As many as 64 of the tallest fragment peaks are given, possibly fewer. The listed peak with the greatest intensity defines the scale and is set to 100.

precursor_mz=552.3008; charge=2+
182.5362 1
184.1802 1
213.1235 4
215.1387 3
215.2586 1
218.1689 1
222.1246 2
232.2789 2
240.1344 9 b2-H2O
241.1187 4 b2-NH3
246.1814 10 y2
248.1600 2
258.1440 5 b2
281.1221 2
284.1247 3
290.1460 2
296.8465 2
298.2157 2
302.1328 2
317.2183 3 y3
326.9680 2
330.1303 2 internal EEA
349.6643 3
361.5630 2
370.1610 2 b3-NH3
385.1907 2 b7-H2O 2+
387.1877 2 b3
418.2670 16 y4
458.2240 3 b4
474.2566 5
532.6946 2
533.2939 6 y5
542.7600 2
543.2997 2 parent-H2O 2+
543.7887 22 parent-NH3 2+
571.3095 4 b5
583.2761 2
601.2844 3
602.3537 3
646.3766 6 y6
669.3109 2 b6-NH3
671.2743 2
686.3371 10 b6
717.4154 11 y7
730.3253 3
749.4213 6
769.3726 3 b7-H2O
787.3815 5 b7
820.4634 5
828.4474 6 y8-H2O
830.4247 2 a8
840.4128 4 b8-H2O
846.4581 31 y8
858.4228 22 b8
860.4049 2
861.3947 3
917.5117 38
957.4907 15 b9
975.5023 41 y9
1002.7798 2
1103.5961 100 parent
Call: KEEALDTAVK
Conf.: secure
Mods: none
Formula: C47H82N12O18
Calculated mass: 1102.5870 Da
Mass error: +0.0 ppm
Backbone bonds with an ion: 9 of 9
Protein match: Protein SCP160 (SCP160, P06105)
Protein positions: 1130-1139
Protein's organism: Saccharomyces cerevisiae
Order not shown by the fragments: none

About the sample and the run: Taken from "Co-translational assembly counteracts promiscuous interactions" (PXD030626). Source species: Saccharomyces cerevisiae. Experimental condition: material: affinity pull-down eluate. Proteins were cut into peptides with trypsin. Spectra were acquired on Orbitrap Fusion Lumos. Fragment peaks have been charge-reduced to 1+ wherever their charge could be determined.